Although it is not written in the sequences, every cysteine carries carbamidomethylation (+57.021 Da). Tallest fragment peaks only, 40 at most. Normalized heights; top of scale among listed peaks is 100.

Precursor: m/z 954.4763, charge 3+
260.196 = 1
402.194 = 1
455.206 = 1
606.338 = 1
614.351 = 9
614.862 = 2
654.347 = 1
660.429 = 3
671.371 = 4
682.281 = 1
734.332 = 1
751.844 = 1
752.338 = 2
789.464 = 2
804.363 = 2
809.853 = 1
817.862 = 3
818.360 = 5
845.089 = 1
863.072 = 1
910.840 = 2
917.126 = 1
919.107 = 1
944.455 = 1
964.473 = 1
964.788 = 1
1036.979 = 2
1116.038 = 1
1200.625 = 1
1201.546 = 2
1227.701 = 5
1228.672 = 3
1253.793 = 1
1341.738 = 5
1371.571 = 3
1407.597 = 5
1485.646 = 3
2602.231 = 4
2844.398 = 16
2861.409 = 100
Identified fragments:
- 260.196: y2 +LK
- 660.429: y6
- 789.464: y7 +E
- 1227.701: y11
- 614.351: y11 2+
- 1341.738: y12 +N
- 671.371: y12 2+
- 1407.597: b13
- 817.862: b15 2+ +IN
- 1036.979: b19 2+
- 1201.546: b22 2+ +ESL
- 2602.231: b24 +TV
- 751.844: b14-H2O 2+
- 752.338: b14-NH3 2+
- 2861.409: precursor
- 818.360: b15 2+ 13C
Best match: WFDGRDNGDGISSINPNNIESLTVLK
Estimated confidence: very likely, 90%
Mods: none
Calculated mass: 2860.3992 Da
Mass error: +2.8 ppm
Share of listed intensity explained: 75%
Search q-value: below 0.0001
Taxon: Flavobacterium johnsoniae
Residues the ladder does not order: W1-S13, P16-I19, S21-L22, T23-V24, L25-K26

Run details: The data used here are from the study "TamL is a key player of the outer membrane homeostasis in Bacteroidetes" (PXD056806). Species of origin: Flavobacterium johnsoniae. The peptides result from digestion with trypsin. Acquisition was done on timsTOF Pro.